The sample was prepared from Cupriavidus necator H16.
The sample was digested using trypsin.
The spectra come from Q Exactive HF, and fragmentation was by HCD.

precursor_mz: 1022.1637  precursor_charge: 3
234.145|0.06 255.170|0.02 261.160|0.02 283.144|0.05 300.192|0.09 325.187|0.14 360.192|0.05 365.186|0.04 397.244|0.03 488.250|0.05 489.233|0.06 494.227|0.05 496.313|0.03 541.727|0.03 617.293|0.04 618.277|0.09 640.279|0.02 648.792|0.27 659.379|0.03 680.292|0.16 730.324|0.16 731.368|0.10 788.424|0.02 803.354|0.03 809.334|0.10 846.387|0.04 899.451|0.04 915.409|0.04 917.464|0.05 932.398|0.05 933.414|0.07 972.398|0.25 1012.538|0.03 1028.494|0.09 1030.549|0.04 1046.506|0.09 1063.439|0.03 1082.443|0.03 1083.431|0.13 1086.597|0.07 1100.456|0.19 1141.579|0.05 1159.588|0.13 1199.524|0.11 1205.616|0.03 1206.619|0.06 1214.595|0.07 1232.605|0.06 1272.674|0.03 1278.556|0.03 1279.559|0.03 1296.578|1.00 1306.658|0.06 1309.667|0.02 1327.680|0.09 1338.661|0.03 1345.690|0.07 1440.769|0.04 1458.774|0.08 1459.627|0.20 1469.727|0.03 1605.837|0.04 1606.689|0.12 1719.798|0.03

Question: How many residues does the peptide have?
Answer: The peptide is 26 residues long.

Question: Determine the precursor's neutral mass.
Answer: 3063.469 Da, the result of (m/z minus 1.00728) times 3.

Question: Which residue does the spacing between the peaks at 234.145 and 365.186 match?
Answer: The distance between the peaks is 131.041, which fits the residue mass of methionine (M), 131.040.

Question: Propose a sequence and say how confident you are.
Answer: SVLPVYEELN(+0.98)SLLFYPVQYEGEEMSK, 0.95

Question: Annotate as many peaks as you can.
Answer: y2+ = 234.145, LF internal = 261.160, b3+ = 300.192, PVQ internal = 325.187, PVY internal = 360.192, y3+ = 365.186, b4+ = 397.244, YPVQ internal = 488.250, PVYE internal = 489.233, y4+ = 494.227, b5+ = 496.313, y9-H2O++ = 541.727, PVQYE internal = 617.293, PVYEE internal = 618.277, y11-NH3++ = 640.279, y11++ = 648.792, b6+ = 659.379, y6+ = 680.292, y12++ = 730.324, b7+ = 788.424, y7+ = 809.334, b8-H2O+ = 899.451, b8+ = 917.464, y8+ = 972.398, b9-H2O+ = 1012.538, b9+ = 1030.549, y9-H2O+ = 1082.443, y9-NH3+ = 1083.431, y9+ = 1100.456, y10+ = 1199.524, b11-H2O+ = 1214.595, b11+ = 1232.605, y11-H2O+ = 1278.556, y11-NH3+ = 1279.559, y11+ = 1296.578, b12-H2O+ = 1327.680, b12+ = 1345.690, b13-H2O+ = 1440.769, b13+ = 1458.774, b14+ = 1605.837, y14+ = 1719.798

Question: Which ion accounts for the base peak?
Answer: m/z 1296.578 is y11+: the last 11 residues (PVQYEGEEMSK), charge 1+.

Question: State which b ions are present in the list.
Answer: b3, b4, b5, b6, b7, b8, b9, b11, b12, b13 and b14.

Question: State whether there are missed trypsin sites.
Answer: None.

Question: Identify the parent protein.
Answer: Putative branched-chain amino acid transport protein (ABC superfamily, peri_bind) (CNECB9_4980021, A0A1K0IN95), residues 114 to 139; it is shared, with other genes numbering 2.